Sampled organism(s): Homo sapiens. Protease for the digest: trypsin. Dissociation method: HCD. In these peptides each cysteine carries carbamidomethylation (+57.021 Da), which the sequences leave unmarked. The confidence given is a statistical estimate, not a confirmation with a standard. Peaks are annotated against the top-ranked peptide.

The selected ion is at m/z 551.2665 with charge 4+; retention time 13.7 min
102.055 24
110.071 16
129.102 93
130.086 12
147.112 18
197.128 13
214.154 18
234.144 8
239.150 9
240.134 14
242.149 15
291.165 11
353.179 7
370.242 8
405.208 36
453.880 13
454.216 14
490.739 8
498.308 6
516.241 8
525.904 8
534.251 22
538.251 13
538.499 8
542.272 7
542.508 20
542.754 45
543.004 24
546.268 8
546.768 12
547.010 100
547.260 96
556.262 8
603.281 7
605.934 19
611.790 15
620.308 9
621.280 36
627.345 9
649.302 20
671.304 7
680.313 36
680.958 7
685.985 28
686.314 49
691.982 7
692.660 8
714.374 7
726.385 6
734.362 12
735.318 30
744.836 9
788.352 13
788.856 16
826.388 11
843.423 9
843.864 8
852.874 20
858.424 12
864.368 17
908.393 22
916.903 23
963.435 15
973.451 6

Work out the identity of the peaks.
ion	m/z
y(1) +K	147.112
y(2) +S	234.144
y(3) +G	291.165
y(4) +N	405.208
y(5) +E	534.251
y(6) +S	621.280
y(7) +N	735.318
y(8) +E	864.368
y(9) +V	963.435
y(10)^2 +K	546.268
y(11)^2 +M	611.790
y(12)^2 +H	680.313
y(12)^3	453.880
y(13)^2 +E	744.836
y(14)^2 +S	788.352
y(14)^3	525.904
y(15)^2 +E	852.874
y(16)^2 +Q	916.903
y(17)^2 +I	973.451
y(17)^3	649.302
y(18)^3 +Q	691.982
b(3) +KQI	370.242
b(4) +Q	498.308
b(5) +E	627.345
b(6) +S	714.374
b(7) +E	843.423
b(8)^2 +H	490.739
b(9)^2 +M	556.262
b(10)^2 +K	620.308
b(12)^2 +VE	734.362
b(18)^3	685.985
y(1)-18	129.102
y(1)-17	130.086
y(5)-18	516.241
y(12)-18^2	671.304
y(15)-18^2	843.864
y(16)-17^2	908.393
b(2)-18	239.150
b(2)-17	240.134
b(7)-17	826.388
b(9)-18^2	547.260
precursor-18^4	546.768
precursor-17^4	547.010
internal QI-28	214.154
internal QI	242.149
E immonium	102.055
H immonium	110.071
y(12)^3+i	454.216
b(18)^3+i	686.314
y(14)^2+i	788.856

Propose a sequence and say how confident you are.
KQIQESEHMKVENSENGSK
ID confidence: very strong, 99%
Other contenders: n/a

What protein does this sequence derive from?
Myosin light chain kinase, smooth muscle (MYLK, Q15746), residues 1276 to 1294.